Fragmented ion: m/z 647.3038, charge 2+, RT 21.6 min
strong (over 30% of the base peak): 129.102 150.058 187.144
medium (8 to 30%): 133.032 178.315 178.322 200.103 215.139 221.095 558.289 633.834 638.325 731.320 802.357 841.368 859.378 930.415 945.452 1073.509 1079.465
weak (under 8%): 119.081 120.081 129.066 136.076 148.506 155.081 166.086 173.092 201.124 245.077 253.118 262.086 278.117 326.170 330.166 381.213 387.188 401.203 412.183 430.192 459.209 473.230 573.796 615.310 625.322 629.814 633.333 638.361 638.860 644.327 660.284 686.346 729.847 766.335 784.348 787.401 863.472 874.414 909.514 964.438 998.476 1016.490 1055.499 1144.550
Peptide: TIDEKGTEAAGAM (prob. 99%)
Chemical formula: C52H88N14O22S; Calculated mass: 1292.5918 Da; Share of listed intensity explained: 51%; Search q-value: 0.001; From protein: Alpha-1-antitrypsin (SERPINA1, P01009); Protein positions: 363-375; Protein's organism: Homo sapiens
Assignments: 150.06 (y1), 221.10 (y2), 278.12 (y3), 964.44 (y10), 1079.47 (y11), 215.14 (b2), 330.17 (b3), 459.21 (b4), 644.33 (b6), 874.41 (b8), 945.45 (b9), 473.23 (b9^2), 1016.49 (b10), 1073.51 (b11), 1144.55 (b12), 998.48 (b10-H2O), 1055.50 (b11-H2O), 187.14 (a2), 129.07 (int AG), 200.10 (int AAG), 245.08 (int DE), 430.19 (int DEKG)

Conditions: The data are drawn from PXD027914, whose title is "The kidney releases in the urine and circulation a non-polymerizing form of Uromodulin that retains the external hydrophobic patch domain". The sample was taken from Homo sapiens. Sample details: method: Orbitrap Fusion Lumos, chymotrypsin digest, EThcD. The peptides come from proteins digested with chymotrypsin. The fragments were produced by HCD.